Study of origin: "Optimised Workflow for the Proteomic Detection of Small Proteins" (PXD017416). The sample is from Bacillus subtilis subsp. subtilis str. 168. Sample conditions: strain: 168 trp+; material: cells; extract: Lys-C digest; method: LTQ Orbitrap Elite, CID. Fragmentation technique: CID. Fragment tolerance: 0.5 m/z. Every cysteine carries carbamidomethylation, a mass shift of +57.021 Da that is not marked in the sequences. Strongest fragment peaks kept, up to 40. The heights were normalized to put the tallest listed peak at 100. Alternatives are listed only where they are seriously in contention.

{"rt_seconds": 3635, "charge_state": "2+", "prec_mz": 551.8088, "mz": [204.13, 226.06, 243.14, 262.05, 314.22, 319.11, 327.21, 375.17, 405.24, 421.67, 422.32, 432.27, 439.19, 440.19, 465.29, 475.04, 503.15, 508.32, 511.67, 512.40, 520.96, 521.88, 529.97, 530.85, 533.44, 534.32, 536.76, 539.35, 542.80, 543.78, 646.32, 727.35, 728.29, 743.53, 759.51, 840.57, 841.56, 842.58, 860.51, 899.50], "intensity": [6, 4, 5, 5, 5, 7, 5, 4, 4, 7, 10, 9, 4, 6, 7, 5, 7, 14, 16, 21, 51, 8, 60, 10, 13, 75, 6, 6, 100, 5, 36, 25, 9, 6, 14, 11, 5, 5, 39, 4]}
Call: (carb)-KATLVDIDGK
How sure: 55%
Other candidates: K(carb)ATLVDIDGK, probability 30%
Protein match: Polyamine aminopropyltransferase (speE, P70998)
Protein's organism: Bacillus subtilis
Measured neutral mass: 1101.603 Da
Matched peaks (first sequence): 204.13 y2, 226.06 b2-17, 243.14 b2, 319.11 y3, 327.21 b3-17, 432.27 y4, 439.19 b4-18, 440.19 b4-17, 539.35 b5-17, 542.80 prec-18(2+), 646.32 y6, 759.51 y7, 842.58 y8-18, 860.51 y8, 899.50 b8